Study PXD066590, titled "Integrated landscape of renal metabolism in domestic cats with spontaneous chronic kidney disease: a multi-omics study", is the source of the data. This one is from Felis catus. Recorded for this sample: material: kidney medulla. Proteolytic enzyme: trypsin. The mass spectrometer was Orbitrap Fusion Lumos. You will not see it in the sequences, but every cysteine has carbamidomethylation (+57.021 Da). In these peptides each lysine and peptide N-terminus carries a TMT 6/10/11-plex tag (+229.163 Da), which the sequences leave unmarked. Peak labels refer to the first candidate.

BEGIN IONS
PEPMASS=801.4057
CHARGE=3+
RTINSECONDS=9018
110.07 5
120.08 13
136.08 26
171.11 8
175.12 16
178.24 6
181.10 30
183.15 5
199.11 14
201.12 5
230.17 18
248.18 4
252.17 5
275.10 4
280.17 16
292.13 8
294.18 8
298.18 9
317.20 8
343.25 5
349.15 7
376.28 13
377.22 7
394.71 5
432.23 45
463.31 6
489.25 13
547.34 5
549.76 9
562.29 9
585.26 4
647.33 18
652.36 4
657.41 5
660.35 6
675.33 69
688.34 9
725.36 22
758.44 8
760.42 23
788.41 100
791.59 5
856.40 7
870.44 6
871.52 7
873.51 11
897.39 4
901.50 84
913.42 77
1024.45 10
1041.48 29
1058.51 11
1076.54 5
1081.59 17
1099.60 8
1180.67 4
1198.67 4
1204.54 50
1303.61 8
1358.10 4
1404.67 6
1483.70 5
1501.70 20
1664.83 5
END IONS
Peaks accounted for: Imm-Y at 136.08; int(PT-28) at 171.11; y1 at 175.12; int(PT-18) at 181.10; int(PT) at 199.11; int(TV) at 201.12; intact tag at 230.17; int(PTV-18) at 280.17; int(YQ) at 292.13; int(PTV) at 298.18; b1 at 317.20; int(YQG) at 349.15; y3 at 377.22; b2 at 432.23; b3 at 489.25; y5 at 562.29; a4 at 647.33; b4 at 675.33; y6 at 725.36; a5 at 760.42; b5 at 788.41; y7 at 856.40; a6 at 873.51; b6 at 901.50; y8 at 913.42; y9-17 at 1024.45; y9 at 1041.48; b8-18 at 1081.59; b8 at 1099.60; b9 at 1198.67; y10 at 1204.54; y11 at 1303.61; y12 at 1404.67; y13-18 at 1483.70; y13 at 1501.70
Proposed sequence: SN(+0.98)GWILPTVYQGMYNATTR [99%]
Calculated monoisotopic mass: 2401.1939 Da
Matched intensity: 82%
Bonds covered: 16 of 18
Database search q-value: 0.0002
Protein: NADP-dependent oxidoreductase domain-containing protein (A0ABI7ZPU9)
Residues: 161-179
Taxon: Felis catus
Neutral mass: 2401.195 Da
Stretches of unproven order: N15-A16